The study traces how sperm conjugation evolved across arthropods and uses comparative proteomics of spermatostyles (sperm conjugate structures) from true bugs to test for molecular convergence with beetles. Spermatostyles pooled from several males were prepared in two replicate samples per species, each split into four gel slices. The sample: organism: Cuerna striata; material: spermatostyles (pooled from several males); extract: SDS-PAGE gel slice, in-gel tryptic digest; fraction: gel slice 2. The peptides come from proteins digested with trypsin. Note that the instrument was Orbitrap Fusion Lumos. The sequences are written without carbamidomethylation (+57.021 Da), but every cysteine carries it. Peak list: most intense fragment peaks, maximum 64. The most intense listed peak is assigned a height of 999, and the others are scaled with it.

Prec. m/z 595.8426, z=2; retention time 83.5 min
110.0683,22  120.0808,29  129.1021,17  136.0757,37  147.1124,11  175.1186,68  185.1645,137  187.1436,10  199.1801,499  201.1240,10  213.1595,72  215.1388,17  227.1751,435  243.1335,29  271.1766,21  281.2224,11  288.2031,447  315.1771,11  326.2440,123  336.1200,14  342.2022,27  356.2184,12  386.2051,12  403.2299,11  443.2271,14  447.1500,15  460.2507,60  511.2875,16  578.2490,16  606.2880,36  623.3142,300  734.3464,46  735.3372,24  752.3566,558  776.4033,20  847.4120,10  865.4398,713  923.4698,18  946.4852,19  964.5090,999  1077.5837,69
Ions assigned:
175.1186,y1
288.2031,y2
403.2299,y3
460.2507,y4
623.3142,y5
752.3566,y6
865.4398,y7
964.5090,y8
1077.5837,y9
227.1751,b2
326.2440,b3
271.1766,y2-NH3
386.2051,y3-NH3
443.2271,y4-NH3
606.2880,y5-NH3
734.3464,y6-H2O
735.3372,y6-NH3
199.1801,a2
185.1645,internal-IV-CO
213.1595,internal-IV
215.1388,internal-IE-CO
243.1335,internal-IE
336.1200,internal-YGD
342.2022,internal-VIE
136.0757,immonium Y
Match: LIVIEYGDLR
Reliability: 0.99
PTMs: none | Calculated monoisotopic mass: 1189.6707 Da | Precursor error: -0.0 ppm | Backbone bonds with an ion: 9 of 9 | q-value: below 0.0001 | Order not shown by the fragments: none